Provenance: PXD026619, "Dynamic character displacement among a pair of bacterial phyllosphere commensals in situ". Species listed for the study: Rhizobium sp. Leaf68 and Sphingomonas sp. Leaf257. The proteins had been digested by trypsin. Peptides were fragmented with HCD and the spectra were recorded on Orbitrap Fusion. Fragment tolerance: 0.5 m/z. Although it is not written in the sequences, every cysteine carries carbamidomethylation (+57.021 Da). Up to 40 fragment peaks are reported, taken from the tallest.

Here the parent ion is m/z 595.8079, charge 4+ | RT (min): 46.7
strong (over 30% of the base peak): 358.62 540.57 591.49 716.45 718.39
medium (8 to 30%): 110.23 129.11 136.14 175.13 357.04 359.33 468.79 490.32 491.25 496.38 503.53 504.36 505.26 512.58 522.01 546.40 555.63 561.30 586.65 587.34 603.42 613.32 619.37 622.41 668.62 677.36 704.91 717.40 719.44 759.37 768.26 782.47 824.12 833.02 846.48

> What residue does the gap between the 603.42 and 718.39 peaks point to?
The gap amounts to 114.97; the matching residue is aspartate (D) at residue mass 115.03.

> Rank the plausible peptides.
FRTVVDKYQTTSHTPEALMR
Confidence in the match: near certain
Next best: none close

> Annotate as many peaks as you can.
H immonium: 110.23
Y immonium: 136.14
y1: 175.13
y6++: 358.62
y4: 490.32
prec-H2O++++: 591.49
b5: 603.42
y5: 619.37
y11++: 622.41
b12-H2O++: 704.91
y6: 716.45
y6 isotope: 717.40
b6: 718.39
b6 isotope: 719.44
y13++: 768.26
b13++: 782.47
b14-H2O++: 824.12
b14++: 833.02
b7: 846.48

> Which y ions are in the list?
y1, y4, y5, y6, y11 and y13.